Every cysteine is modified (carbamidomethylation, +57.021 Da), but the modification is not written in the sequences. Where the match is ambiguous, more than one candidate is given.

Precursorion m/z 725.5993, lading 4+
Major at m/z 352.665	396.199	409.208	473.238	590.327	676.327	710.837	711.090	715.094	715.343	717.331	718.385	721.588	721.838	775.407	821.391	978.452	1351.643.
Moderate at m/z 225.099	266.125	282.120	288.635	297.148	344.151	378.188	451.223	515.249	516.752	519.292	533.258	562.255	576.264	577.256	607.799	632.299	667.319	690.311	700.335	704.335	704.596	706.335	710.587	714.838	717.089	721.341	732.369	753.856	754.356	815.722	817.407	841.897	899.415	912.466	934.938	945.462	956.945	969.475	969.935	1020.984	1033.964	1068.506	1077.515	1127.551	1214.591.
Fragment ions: y(5) at 519.292, y(6) at 590.327, y(7) at 718.385, y(8) at 775.407, y(9) at 912.466, y(12) at 1127.551, y(13) at 1214.591, y(13)++ at 607.799, y(14) at 1351.643, y(14)++ at 676.327, y(14)+++ at 451.223, b(3) at 282.120, b(5) at 576.264, b(5)++ at 288.635, b(6)++ at 352.665, b(7) at 817.407, b(7)++ at 409.208, b(8) at 945.462, b(8)++ at 473.238, b(9)++ at 516.752, y(14)-H2O++ at 667.319, b(6)-NH3++ at 344.151, b(18)-H2O++ at 956.945, precursor-NH3++++ at 721.341, internal HS at 225.099, internal HQ at 266.125
Best hit: HGSR[Deamidated]HQLQSADSSRHSGTGHGQASSAVR (very likely, 85%)
PTMs: citrullination on R4; Monoisotopic mass: 2898.3578 Da; Mass error: +3.6 ppm; Share of listed intensity explained: 43%; Organism: Homo sapiens; Precursor neutral mass: 2898.368 Da; Residues whose order the peaks leave open: H1-S3, R4-H5, A10-R14, G17-G19, S24-R28

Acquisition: Organism: Homo sapiens. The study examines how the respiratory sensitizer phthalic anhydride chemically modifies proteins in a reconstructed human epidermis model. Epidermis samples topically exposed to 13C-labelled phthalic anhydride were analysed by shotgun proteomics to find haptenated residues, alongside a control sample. Experimental condition: material: reconstructed human epidermis; treatment: phthalic anhydride (13C). Proteolysis: trypsin. Acquisition instrument: Q Exactive HF.